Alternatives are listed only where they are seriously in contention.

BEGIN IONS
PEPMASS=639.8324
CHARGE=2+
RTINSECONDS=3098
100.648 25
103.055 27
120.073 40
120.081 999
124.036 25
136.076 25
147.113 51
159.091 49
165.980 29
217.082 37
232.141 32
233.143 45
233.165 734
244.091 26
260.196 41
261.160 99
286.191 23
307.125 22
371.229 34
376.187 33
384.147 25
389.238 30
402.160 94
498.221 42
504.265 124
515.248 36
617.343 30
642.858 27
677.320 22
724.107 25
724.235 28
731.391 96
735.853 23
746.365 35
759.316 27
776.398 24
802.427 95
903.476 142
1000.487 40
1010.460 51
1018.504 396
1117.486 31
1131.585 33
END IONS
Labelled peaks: 147.11 (y1) | 260.20 (y2) | 389.24 (y3) | 504.27 (y4) | 617.34 (y5) | 731.39 (y6) | 802.43 (y7) | 903.48 (y8) | 1018.50 (y9) | 1131.59 (y10) | 261.16 (b2) | 376.19 (b3) | 371.23 (y3-H2O) | 1000.49 (y9-H2O) | 233.17 (a2) | 217.08 (int DT) | 402.16 (int DTAN) | 120.08 (immonium F)
Peptide call: FIDTANIDEIK (high)
Modifications: none
Theoretical neutral mass: 1277.6503 Da
Bond coverage: 10 of 10
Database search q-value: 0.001
Peptide ends: one end was not made by the enzyme
Order not shown by the fragments: none

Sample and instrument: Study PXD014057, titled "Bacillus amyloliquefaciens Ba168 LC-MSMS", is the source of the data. Taxon: Bacillus amyloliquefaciens. Conditions of this sample: strain: Ba168 (CGMCC 6462); material: culture supernatant proteins; medium: inorganic nitrogen medium (glucose, ammonium sulfate); time: 72 h; extract: ammonium sulfate precipitate, tryptic digest. Protease: trypsin. Which instrument? Q Exactive.